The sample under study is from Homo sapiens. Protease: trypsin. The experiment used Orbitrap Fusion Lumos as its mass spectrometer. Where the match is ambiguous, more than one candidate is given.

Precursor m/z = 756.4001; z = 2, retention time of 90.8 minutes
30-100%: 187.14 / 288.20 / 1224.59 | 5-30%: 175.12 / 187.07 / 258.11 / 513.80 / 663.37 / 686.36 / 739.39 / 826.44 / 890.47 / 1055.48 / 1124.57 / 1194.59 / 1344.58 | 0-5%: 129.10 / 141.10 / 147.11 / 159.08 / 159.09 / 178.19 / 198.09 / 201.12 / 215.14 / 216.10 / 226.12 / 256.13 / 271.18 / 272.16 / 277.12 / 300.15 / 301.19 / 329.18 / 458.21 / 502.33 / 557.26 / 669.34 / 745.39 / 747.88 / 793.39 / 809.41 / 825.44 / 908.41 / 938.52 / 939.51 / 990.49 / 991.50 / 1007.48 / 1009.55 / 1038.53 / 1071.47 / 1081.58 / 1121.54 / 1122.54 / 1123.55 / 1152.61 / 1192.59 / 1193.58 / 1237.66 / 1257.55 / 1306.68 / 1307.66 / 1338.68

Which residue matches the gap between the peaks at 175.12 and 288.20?
For a gap of 113.08, the match is leucine or isoleucine (L/I), with residue mass 113.08.

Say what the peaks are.
175.12 y1 +R; 288.20 y2 +L; 686.36 y5 +PWD; 513.80 y8(2+) +ALR; 663.37 y11(2+) +ALD; 187.07 b2 +GE; 258.11 b3 +A; 557.26 b6 +LDA; 826.44 b8 +LR; 1224.59 b11 +PWD; 669.34 b12(2+) +L; 271.18 y2-NH3; 825.44 y6-NH3; 938.52 y7-NH3; 1009.55 y8-NH3; 1124.57 y9-NH3; 1237.66 y10-NH3; 809.41 b8-NH3; 159.08 a2; 747.88 prec-NH3(2+); 300.15 ALD internal; 159.09 imm. W

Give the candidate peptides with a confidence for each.
GEALDALRPWDLR
Confidence: 99%

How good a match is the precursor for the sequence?
Calculation gives m/z 756.4019, hence an error of -2.4 ppm.

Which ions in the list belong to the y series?
y1, y2, y5, y8 and y11.

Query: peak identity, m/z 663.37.
m/z 663.37 is y11(2+): the last 11 residues (ALDALRPWDLR), charge 2+.

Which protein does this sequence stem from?
Chondroadherin-like protein (CHADL, Q6NUI6), residues 344 to 356.